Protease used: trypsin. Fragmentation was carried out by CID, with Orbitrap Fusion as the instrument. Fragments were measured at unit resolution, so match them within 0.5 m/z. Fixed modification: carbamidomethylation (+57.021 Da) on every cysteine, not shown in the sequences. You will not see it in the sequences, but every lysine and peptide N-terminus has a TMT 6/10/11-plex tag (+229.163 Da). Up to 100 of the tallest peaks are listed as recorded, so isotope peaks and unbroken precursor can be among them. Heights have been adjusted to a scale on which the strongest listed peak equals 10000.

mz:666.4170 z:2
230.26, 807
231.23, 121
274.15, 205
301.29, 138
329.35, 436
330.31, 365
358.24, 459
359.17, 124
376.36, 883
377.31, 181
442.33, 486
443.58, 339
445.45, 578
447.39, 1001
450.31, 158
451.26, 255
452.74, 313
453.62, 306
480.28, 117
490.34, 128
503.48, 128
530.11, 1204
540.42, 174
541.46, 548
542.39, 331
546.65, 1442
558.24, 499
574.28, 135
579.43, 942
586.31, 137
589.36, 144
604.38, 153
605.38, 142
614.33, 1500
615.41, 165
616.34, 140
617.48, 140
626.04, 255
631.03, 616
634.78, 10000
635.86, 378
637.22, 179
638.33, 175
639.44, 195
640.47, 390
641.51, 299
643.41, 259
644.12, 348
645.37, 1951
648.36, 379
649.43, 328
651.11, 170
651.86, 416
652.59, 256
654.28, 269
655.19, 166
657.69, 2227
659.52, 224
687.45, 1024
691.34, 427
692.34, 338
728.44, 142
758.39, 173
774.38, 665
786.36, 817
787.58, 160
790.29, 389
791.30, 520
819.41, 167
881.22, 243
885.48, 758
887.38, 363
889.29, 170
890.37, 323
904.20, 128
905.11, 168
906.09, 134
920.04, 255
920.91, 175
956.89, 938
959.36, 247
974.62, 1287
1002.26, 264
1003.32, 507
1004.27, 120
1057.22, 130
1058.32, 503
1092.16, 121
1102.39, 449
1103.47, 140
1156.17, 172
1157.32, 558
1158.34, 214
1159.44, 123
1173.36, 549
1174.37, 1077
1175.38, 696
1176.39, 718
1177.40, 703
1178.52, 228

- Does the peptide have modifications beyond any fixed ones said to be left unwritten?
  None.

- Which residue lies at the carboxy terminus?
  The residue is lysine (K).

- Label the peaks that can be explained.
  376.36 (y1 +K), 447.39 (y2 +A), 546.65 (y3 +V), 645.37 (y4 +V), 974.62 (y7 +SLE), 445.45 (b2 +QS), 687.45 (b4 +LE), 786.36 (b5 +V), 885.48 (b6 +V), 541.46 (b3-NH3), 657.69 (precursor-H2O 2+), 377.31 (y1 iso1)

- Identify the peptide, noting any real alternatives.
  QSLEVVAK [99%]

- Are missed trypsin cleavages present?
  Missed sites: 0.

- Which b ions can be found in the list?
  b2, b4, b5 and b6.

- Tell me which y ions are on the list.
  y1, y2, y3, y4 and y7.

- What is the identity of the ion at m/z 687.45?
  m/z 687.45 corresponds to b4, i.e. the first 4 residues (QSLE), charge 1+.